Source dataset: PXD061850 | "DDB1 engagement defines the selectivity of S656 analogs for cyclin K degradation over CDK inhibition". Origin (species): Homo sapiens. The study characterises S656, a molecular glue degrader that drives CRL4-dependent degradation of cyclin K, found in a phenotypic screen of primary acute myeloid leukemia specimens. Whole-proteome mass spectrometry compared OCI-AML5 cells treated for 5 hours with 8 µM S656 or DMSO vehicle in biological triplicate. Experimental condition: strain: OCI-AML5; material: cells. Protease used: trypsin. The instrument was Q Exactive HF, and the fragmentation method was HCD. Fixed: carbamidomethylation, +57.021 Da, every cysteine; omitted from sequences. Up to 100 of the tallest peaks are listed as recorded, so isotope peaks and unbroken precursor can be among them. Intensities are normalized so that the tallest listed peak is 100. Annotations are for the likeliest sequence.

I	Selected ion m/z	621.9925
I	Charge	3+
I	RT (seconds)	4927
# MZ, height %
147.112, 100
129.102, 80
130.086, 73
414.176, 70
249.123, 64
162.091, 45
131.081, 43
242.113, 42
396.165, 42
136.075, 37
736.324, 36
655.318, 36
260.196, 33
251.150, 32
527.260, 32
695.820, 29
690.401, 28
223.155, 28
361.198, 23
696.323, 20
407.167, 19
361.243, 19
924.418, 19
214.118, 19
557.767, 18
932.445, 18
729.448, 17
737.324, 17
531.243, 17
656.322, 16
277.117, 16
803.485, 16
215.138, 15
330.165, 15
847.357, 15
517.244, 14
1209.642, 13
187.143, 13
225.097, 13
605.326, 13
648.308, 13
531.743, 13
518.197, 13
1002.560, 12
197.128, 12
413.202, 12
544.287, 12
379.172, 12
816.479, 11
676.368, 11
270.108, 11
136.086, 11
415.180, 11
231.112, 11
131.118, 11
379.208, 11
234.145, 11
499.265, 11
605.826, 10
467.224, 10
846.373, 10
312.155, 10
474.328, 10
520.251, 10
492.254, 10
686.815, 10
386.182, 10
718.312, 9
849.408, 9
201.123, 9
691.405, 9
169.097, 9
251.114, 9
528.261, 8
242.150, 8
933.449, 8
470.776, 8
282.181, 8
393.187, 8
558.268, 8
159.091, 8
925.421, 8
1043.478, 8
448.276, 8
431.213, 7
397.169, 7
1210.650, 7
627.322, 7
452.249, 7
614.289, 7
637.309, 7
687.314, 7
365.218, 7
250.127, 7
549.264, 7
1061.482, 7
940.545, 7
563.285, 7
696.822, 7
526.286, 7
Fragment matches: 129.102 is y1-18, 130.086 is y1-17, 136.075 is imm(Y), 147.112 is y1, 162.091 is a1, 187.143 is internal-LT-28, 197.128 is internal-LT-18, 215.138 is internal-LT, 223.155 is internal-HL-28, 225.097 is internal-SH, 242.150 is internal-LQ, 249.123 is a2, 250.127 is a2+i, 251.150 is internal-HL, 260.196 is y2, 270.108 is internal-PGD, 277.117 is b2, 312.155 is internal-LTD-18, 330.165 is internal-LTD, 361.243 is y3, 379.208 is internal-HLQ, 386.182 is a3, 396.165 is b3-18, 397.169 is b3-18+i, 407.167 is internal-PGDH, 414.176 is b3, 415.180 is b3+i, 431.213 is internal-TDIT, 467.224 is internal-DHLT, 470.776 is y8^2, 474.328 is y4, 499.265 is a4, 520.251 is internal-PGDHL, 527.260 is b4, 528.261 is b4+i, 531.243 is b9^2, 531.743 is b9^2+i, 605.326 is y11^2, 605.826 is y11^2+i, 627.322 is a5, 637.309 is b5-18, 655.318 is b5, 656.322 is b5+i, 686.815 is b12-18^2, 687.314 is b12-18^2+i, 690.401 is y6, 691.405 is y6+i, 695.820 is b12^2, 696.323 is b12^2+i, 696.822 is b12^2+2i, 803.485 is y7, 924.418 is b8, 925.421 is b8+i, 940.545 is y8, 1061.482 is b9, 1209.642 is y11, 1210.650 is y11+i
Peptide call: (+26)-YSHLQPGDHLTDITLK (fairly high)
Modifications: an acetaldehyde adduct on the N-terminus | Calculated mass: 1862.9527 Da | Error: +1.6 ppm | Explained intensity: 68% | Bond coverage: 11 of 15 | Species: Homo sapiens | Order taken from the database: Y1-S2, P6-D8, T11-D12